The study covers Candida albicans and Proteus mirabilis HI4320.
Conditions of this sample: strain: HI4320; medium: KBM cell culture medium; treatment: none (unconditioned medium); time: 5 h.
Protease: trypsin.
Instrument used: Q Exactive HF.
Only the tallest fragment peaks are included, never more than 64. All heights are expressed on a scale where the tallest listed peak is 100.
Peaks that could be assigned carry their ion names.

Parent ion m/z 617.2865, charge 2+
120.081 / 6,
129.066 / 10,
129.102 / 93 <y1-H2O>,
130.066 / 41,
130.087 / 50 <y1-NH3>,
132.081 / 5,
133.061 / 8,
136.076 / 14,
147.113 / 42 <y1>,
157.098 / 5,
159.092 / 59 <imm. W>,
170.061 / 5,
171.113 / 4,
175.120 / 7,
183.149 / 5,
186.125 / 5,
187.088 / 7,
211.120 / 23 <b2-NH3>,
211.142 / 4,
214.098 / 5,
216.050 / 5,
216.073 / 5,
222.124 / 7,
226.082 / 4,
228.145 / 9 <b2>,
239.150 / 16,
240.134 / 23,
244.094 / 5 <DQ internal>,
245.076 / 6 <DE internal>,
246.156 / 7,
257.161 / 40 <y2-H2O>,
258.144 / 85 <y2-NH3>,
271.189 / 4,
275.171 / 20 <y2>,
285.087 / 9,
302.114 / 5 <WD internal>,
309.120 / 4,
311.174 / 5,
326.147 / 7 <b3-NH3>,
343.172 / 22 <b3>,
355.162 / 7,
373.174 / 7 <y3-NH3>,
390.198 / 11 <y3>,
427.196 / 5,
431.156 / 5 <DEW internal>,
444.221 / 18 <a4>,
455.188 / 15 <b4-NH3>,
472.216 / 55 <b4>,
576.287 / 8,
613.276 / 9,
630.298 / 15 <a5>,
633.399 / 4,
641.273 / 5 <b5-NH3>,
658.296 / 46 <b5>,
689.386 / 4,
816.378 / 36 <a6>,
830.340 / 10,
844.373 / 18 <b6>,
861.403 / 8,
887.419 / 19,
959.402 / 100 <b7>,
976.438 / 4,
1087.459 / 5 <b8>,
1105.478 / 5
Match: ARDEWWDQK
Estimated confidence: very strong
Modified residues: none | Elemental formula: C55H76N16O17 | Bonds covered: 7 of 8 | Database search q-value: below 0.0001 | Measured neutral mass: 1232.558 Da | Order not fixed by the main ion series: A1-R2